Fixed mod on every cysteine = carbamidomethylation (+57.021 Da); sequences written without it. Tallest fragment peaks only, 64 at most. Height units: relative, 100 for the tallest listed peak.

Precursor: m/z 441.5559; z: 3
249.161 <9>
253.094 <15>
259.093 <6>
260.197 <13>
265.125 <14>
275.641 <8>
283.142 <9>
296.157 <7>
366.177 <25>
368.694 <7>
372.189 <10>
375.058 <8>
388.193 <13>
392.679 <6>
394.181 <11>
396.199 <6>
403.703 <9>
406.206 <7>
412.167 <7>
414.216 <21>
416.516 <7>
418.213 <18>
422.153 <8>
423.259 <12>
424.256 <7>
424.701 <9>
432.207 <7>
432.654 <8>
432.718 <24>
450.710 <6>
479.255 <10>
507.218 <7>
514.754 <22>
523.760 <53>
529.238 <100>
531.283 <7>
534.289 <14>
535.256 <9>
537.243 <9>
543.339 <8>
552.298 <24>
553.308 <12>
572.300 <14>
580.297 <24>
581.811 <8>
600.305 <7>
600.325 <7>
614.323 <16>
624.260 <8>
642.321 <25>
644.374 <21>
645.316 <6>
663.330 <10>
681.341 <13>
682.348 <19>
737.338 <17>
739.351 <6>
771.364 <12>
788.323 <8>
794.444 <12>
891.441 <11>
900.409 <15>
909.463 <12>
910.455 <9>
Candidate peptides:
- YIHDLEEYIK (99%)
Cleavages seen: 8 of 9
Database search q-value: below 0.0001
Observed mass: 1321.646 Da
Fragment assignments:
249.161 → a2
253.094 → internal HD
259.093 → internal EE
260.197 → y2
265.125 → b4 2+
366.177 → internal IHD
396.199 → b3-H2O
414.216 → b3
422.153 → internal EEY
423.259 → y3
450.710 → b7 2+
514.754 → y8-H2O 2+
523.760 → y8 2+
529.238 → b4
534.289 → y4-H2O
552.298 → y4
580.297 → y9 2+
642.321 → b5
663.330 → y5-H2O
681.341 → y5
771.364 → b6
794.444 → y6
891.441 → y7-H2O
900.409 → b7
909.463 → y7

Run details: Organism: Flavobacterium sp. F52. Sample conditions: material: whole cells; medium: minimal A medium with glucose. Enzymatic digestion was performed using trypsin. Recorded on Orbitrap Fusion.